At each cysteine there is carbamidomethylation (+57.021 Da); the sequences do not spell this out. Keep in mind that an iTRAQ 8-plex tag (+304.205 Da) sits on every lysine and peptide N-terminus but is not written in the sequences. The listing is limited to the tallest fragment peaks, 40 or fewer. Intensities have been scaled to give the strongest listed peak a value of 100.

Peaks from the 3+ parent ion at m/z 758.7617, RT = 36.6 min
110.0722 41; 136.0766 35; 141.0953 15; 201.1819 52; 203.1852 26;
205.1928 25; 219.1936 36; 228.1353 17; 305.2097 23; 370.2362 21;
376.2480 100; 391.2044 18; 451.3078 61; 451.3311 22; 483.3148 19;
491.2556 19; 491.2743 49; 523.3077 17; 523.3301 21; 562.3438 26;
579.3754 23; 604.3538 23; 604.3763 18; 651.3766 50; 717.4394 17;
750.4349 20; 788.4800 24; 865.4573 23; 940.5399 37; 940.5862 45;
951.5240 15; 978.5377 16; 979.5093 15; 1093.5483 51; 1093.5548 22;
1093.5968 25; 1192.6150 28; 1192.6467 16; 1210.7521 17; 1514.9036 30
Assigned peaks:
y1 +K 451.3078
y2 +Q 579.3754
b1 +A 376.2480
b2 +F 523.3077
b3 +Q 651.3766
b4 +V 750.4349
b5 +D 865.4573
b6 +N 979.5093
b7 +N 1093.5548
b8 +V 1192.6150
y2-NH3 562.3438
imm(Y) 136.0766
cleaved tag 305.2097
Best hit: AFQVDNNVINYLQK, probability 0.99
Calculated mass: 2273.2629 Da
Mass error: +0.1 ppm
Bond coverage: 10 of 13
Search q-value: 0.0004
Residues whose order the peaks leave open: I9-L12

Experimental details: The sample was taken from Arachis hypogaea. Experimental condition: run type: fraction series; material: shell; extract: high-pH reversed-phase peptide fraction; itraq channels: mixed treatment conditions. The peptides result from digestion with trypsin. The measurements were made on TripleTOF 5600.